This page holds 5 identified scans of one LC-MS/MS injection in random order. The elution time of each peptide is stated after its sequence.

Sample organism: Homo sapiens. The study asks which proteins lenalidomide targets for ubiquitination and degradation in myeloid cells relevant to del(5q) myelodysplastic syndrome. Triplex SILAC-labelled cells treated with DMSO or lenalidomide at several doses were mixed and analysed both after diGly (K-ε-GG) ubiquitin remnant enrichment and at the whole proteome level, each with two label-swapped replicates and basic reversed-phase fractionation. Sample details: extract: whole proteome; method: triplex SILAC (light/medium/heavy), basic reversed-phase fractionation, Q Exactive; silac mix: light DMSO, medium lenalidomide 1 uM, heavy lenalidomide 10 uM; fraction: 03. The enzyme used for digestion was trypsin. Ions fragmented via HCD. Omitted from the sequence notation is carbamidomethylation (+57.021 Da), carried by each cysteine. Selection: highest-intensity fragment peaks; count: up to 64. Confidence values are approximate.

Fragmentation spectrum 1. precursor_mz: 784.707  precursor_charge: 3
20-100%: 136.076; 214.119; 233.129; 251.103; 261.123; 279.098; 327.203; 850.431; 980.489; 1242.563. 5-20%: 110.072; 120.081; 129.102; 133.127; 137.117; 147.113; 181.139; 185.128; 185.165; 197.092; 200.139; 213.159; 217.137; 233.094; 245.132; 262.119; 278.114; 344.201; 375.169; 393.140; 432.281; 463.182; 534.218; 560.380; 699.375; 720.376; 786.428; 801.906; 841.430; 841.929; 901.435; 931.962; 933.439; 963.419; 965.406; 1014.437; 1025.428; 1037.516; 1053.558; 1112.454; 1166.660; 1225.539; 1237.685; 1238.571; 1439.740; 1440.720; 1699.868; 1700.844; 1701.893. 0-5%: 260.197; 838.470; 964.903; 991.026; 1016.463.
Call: DYNPYPYSDAINTYDKTALK, probability 99%
Interpreted peaks:
y1-H2O: 129.102
Y immonium: 136.076
y1: 147.113
internal AI: 185.128
internal PY-CO: 233.129
a2: 251.103
y2: 260.197
internal PY: 261.123
internal YN: 278.114
b2: 279.098
internal YNP: 375.169
b3: 393.140
y4: 432.281
internal PYSD: 463.182
internal PYSDA: 534.218
y5: 560.380
y13^2: 720.376
y14^2: 801.906
y7: 838.470
y15-H2O^2: 841.430
y15-NH3^2: 841.929
y15^2: 850.431
y16^2: 931.962
y17^2: 980.489
y18^2: 1037.516
y9: 1053.558
y11: 1237.685
y13: 1439.740
y15: 1699.868
tR = 64.2 min

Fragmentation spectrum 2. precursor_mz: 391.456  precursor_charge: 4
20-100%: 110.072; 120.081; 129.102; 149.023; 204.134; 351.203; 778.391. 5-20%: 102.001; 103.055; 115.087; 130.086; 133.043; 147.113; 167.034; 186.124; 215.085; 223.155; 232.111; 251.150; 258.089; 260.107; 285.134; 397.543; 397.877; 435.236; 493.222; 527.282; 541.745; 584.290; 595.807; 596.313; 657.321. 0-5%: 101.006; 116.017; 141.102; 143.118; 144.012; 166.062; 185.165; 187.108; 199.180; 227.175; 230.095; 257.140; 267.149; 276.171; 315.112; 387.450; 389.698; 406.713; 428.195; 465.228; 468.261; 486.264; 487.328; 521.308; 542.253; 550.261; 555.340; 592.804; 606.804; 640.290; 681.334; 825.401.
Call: CVLHFKPCGLFGK, probability 99%
Interpreted peaks:
H immonium: 110.072
F immonium: 120.081
y1-H2O: 129.102
y1-NH3: 130.086
a1: 133.043
y1: 147.113
y2-H2O: 186.124
y2-NH3: 187.108
y2: 204.134
internal LH-CO: 223.155
internal PC-CO: 230.095
a2: 232.111
internal LH: 251.150
internal HF-CO: 257.140
internal PC: 258.089
b2: 260.107
internal FK: 276.171
internal HF: 285.134
internal PCG: 315.112
y3: 351.203
y7^2: 389.698
y10^3: 397.543
y10^3 iso1: 397.877
internal PCGL: 428.195
y11^3: 435.236
y12^3: 468.261
y5: 521.308
y9^2: 527.282
b9-NH3^2: 541.745
b9^2: 550.261
y10^2: 595.807
y10^2 iso1: 596.313
b10^2: 606.804
b5: 657.321
y6: 681.334
y7: 778.391
tR = 56.2 min

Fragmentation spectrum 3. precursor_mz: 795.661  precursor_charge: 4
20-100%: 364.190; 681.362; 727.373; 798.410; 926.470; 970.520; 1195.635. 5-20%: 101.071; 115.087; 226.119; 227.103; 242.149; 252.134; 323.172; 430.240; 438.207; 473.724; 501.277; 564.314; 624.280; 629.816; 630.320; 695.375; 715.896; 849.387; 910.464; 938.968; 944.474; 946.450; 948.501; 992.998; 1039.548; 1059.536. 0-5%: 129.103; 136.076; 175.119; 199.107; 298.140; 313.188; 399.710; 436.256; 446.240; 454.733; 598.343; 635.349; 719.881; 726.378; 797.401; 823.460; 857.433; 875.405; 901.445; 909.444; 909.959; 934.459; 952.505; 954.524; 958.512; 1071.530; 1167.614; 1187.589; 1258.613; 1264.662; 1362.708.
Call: VGSEKPGTTLPQPPPATCPPGALQAPEAPASR, probability 99%
Interpreted peaks:
Q immonium: 101.071
a2: 129.103
y1: 175.119
internal PE-CO: 199.107
b3-H2O: 226.119
internal PE: 227.103
internal LQ: 242.149
internal PPG: 252.134
internal APE: 298.140
internal ALQ: 313.188
internal PQP: 323.172
y7^2: 364.190
y8^2: 399.710
y4: 430.240
internal LPQP: 436.256
y9-H2O^2: 454.733
y5: 501.277
internal PPGALQ: 564.314
internal PPPATC: 624.280
y6: 630.320
y14^2: 681.362
b14^2: 695.375
y7: 727.373
y8: 798.410
b9: 857.433
b18-NH3^2: 901.445
y9-NH3: 909.444
b18^2: 909.959
b18^2 iso1: 910.464
y9: 926.470
y19^2: 944.474
b10-H2O: 952.505
b10: 970.520
y20^2: 992.998
y10: 1039.548
y12: 1167.614
b12: 1195.635
y13: 1264.662
tR = 55.8 min

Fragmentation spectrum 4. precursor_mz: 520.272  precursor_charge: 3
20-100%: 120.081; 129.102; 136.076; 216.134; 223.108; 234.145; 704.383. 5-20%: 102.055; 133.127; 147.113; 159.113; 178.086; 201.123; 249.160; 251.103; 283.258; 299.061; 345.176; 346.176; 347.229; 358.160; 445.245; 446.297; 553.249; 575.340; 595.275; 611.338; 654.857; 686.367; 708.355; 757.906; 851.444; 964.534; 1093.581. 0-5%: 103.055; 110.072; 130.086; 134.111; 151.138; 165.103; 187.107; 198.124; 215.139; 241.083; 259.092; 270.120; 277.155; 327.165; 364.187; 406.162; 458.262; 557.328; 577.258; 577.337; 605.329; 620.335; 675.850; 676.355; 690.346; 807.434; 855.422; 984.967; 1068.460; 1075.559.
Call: SYSKELFEEVISK, probability 99%
Interpreted peaks:
E immonium: 102.055
F immonium: 120.081
y1-H2O: 129.102
y1-NH3: 130.086
Y immonium: 136.076
y1: 147.113
internal IS: 201.123
y4-NH3^2: 215.139
y2-H2O: 216.134
a2: 223.108
y2: 234.145
internal EE-H2O: 241.083
b2: 251.103
internal EE: 259.092
internal SKE-H2O: 327.165
internal SKE: 345.176
y3: 347.229
internal EEV: 358.160
internal FEE: 406.162
y4: 446.297
internal SKEL: 458.262
y5-H2O: 557.328
y5: 575.340
b5-H2O: 577.258
b5: 595.275
y10^2: 611.338
y11^2: 654.857
y6-H2O: 686.367
b6-H2O: 690.346
y6: 704.383
b6: 708.355
y7: 851.444
b7: 855.422
y8: 964.534
y9-H2O: 1075.559
y9: 1093.581
tR = 59.7 min

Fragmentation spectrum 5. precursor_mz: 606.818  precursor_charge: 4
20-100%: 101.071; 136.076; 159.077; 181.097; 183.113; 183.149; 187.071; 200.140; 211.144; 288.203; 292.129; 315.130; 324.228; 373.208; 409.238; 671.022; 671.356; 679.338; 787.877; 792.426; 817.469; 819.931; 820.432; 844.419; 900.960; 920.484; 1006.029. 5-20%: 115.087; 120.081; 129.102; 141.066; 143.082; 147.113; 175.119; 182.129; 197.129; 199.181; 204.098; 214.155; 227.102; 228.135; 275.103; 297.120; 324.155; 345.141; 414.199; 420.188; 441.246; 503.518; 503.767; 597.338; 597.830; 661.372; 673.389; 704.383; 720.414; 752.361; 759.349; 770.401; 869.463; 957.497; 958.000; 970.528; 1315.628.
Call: DAQVPIILAVNKCDKAEADPEK, probability 99%
Interpreted peaks:
Q immonium: 101.071
y1-H2O: 129.102
y1: 147.113
a2: 159.077
b2: 187.071
b3-H2O: 297.120
b3: 315.130
internal PII: 324.228
y3: 373.208
b4: 414.199
y18^3: 671.022
y18^3 iso1: 671.356
y13^2: 752.361
y7: 759.349
y14^2: 787.877
y15^2: 844.419
y16^2: 900.960
y17^2: 957.497
y17^2 iso1: 958.000
y18^2: 1006.029
tR = 56.5 min